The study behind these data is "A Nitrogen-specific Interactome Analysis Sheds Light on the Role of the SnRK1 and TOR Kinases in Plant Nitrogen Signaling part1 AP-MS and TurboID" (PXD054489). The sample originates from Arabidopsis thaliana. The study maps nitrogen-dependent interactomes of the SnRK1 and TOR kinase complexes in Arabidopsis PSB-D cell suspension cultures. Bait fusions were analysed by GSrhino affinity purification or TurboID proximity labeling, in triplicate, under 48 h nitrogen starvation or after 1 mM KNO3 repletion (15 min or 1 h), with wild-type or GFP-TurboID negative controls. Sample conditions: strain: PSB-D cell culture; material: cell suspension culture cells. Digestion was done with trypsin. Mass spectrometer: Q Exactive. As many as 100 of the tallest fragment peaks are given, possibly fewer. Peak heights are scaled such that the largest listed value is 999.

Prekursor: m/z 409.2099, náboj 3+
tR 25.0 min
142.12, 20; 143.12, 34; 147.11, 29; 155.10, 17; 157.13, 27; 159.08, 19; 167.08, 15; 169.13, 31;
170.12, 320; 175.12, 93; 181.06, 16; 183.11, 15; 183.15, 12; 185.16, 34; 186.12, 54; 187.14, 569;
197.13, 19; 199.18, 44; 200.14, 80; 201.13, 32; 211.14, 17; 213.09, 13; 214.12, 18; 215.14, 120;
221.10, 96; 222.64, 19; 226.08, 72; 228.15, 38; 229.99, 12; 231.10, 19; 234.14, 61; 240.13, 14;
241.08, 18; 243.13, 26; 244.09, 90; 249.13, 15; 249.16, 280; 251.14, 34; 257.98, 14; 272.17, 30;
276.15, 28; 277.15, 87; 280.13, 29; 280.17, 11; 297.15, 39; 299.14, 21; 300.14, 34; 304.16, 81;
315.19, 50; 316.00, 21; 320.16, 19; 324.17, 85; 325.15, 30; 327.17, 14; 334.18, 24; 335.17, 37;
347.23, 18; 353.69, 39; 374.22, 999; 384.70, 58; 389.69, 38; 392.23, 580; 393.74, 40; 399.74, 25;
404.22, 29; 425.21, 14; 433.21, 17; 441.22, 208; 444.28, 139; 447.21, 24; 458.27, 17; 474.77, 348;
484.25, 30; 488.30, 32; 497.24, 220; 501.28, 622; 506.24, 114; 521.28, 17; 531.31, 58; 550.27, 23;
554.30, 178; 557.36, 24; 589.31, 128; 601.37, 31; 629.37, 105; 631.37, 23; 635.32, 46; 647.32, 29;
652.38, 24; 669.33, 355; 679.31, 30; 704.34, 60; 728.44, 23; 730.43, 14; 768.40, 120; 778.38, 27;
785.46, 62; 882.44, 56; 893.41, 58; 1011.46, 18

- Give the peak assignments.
  y1 +R (175.12), y2 +E (304.16), y3 +H (441.22), y4 +L (554.30), y5 +D (669.33), y5++ (335.17), y6 +V (768.40), y6++ (384.70), y7 +N (882.44), y8++ +E (506.24), b2 +TL (215.14), y7-NH3++ (433.21), y8-H2O++ (497.24), b2-H2O (197.13), a2 (187.14)

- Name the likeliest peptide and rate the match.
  {"TLENVDLHER": "firm"}

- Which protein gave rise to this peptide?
  Protein ECERIFERUM 16 (CER16, F4K8S5), residues 175 to 184 (shared; other genes: 3).